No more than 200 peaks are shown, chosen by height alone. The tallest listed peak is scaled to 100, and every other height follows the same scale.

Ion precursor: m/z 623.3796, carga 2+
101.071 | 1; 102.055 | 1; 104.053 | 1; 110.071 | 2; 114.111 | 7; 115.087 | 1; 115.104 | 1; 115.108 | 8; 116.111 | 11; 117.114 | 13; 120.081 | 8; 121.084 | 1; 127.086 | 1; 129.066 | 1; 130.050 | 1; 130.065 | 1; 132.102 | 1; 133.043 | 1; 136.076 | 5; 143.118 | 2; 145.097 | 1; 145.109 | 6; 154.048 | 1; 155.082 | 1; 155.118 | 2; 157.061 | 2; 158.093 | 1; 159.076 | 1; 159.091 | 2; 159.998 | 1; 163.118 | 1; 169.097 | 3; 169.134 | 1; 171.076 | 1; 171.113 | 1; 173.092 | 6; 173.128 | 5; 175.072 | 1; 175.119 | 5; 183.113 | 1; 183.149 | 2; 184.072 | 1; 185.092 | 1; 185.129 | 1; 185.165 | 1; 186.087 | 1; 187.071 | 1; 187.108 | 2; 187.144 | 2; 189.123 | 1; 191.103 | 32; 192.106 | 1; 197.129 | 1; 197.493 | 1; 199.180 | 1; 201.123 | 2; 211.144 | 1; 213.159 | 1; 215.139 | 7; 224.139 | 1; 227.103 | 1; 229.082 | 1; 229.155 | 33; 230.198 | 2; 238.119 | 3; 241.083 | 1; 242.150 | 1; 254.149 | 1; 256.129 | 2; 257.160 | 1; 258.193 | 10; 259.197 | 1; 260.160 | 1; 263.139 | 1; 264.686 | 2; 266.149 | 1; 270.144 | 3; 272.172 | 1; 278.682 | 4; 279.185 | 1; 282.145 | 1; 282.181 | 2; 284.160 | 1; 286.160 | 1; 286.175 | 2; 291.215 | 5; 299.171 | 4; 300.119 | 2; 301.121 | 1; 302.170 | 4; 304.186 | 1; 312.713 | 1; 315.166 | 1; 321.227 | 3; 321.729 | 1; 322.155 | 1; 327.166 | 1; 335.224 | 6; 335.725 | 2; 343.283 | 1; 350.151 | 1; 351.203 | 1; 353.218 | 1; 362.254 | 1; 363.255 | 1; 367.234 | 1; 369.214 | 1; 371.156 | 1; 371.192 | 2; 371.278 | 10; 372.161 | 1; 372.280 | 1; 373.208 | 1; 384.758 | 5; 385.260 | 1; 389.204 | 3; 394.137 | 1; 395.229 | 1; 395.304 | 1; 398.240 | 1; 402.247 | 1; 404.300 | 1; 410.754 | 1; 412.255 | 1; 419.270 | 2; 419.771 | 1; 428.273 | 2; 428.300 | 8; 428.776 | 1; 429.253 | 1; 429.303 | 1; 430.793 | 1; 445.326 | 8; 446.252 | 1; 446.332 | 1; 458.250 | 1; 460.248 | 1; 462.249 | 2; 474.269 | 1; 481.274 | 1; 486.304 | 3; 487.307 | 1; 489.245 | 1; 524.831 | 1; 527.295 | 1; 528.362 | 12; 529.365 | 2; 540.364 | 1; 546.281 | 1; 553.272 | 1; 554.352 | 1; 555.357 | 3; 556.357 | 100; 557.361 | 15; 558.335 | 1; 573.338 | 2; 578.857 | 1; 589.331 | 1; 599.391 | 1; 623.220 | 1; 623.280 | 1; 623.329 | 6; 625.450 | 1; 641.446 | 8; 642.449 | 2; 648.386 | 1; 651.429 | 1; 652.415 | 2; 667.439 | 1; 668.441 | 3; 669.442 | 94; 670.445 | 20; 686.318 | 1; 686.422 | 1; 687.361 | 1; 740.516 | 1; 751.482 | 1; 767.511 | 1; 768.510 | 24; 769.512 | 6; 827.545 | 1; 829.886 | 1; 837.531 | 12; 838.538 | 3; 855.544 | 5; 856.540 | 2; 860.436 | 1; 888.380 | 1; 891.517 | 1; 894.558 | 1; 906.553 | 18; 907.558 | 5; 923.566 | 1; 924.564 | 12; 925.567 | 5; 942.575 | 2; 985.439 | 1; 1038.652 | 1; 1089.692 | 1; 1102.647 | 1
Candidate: (+144.10)-LIGQIVSSITA
Confidence in the match: almost certain, 99%
Error: -1.2 ppm | Matched intensity: 68% | Bond coverage: 9 of 10 | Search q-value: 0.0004 | Cleavage: one end was not made by the enzyme | Order not fixed by the main ion series: T10-A11
Ions assigned: 191.103: y2, 304.186: y3, 258.193: b1, 371.278: b2, 428.300: b3, 556.357: b4, 669.442: b5, 768.510: b6, 855.544: b7, 942.575: b8, 173.092: y2-H2O, 286.175: y3-H2O, 373.208: y4-H2O, 651.429: b5-H2O, 652.415: b5-NH3, 751.482: b6-NH3, 837.531: b7-H2O, 924.564: b8-H2O, 230.198: a1, 343.283: a2, 528.362: a4, 641.446: a5, 740.516: a6, 827.545: a7, 143.118: internal-IG-CO, 157.061: internal-SS-H2O, 158.093: internal-GQ-CO, 169.097: internal-VS-H2O, 171.113: internal-IG, 173.128: internal-SI-CO, 175.072: internal-SS, 183.113: internal-SI-H2O, 185.165: internal-IV-CO, 186.087: internal-GQ, 187.108: internal-VS, 187.144: internal-IT-CO, 197.129: internal-IT-H2O, 201.123: internal-SI, 213.159: internal-IV, 215.139: internal-IT, 242.150: internal-QI, 284.160: internal-SIT-H2O, 299.171: internal-IGQ, 302.170: internal-SIT, 389.204: internal-SSIT, 398.240: internal-GQIV, 412.255: internal-IGQI, 101.071: Imm-Q, 145.109: intact tag, 114.111: reporter ion, 115.104: reporter ion, 115.108: reporter ion, 116.111: reporter ion, 117.114: reporter ion, 192.106: y2 iso1, 259.197: b1 iso1, 372.280: b2 iso1, 429.303: b3 iso1, 529.365: a4 iso1, 557.361: b4 iso1, 642.449: a5 iso1, 670.445: b5 iso1, 769.512: b6 iso1, 838.538: b7-H2O iso1, 856.540: b7 iso1, 925.567: b8-H2O iso1

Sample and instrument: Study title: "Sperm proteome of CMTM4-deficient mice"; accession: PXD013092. The sample was obtained from Mus musculus. Peptides were generated by digestion with trypsin. The mass spectrometer was Q Exactive.